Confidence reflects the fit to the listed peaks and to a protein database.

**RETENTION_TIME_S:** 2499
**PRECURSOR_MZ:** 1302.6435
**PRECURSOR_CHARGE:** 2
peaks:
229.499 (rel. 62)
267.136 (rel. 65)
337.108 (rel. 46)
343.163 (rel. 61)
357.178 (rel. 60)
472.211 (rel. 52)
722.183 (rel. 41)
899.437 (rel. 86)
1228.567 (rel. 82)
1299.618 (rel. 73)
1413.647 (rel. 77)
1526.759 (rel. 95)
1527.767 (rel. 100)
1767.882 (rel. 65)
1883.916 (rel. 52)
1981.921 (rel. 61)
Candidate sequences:
1. IKEEDGNIEEAANILQDVQVETF: 0.90
Chemical formula: C112H178N28O43; Theoretical neutral mass: 2603.2603 Da; Backbone bonds with an ion: 7 of 22; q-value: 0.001; Precursor neutral mass: 2603.272 Da; Cleavage: one end was not made by the enzyme; Order not fixed by the main ion series: I1-I8, E9-A11, L15-Q16, D17-E21, T22-F23
Ion assignments: 267.136 (y_2); 899.437 (b_8); 1228.567 (b_11); 1299.618 (b_12); 1413.647 (b_13); 1526.759 (b_14); 1767.882 (b_16); 343.163 (int. QDV); 357.178 (int. NIE); 1527.767 (b_14+i)

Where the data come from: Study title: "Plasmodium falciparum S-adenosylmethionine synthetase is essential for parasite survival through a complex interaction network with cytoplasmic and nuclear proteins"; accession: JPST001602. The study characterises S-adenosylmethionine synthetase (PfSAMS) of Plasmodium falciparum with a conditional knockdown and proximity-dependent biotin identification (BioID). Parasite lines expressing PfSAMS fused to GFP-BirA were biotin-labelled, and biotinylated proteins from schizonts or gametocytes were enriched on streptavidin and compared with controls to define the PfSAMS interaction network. Sample details: organism: Plasmodium falciparum; strain: NF54; extract: streptavidin pull-down of biotinylated proteins; method: nanoLC-MS/MS Orbitrap Exploris 480 DDA positive mode. Proteins were subjected to digestion with trypsin. Frag. method: HCD.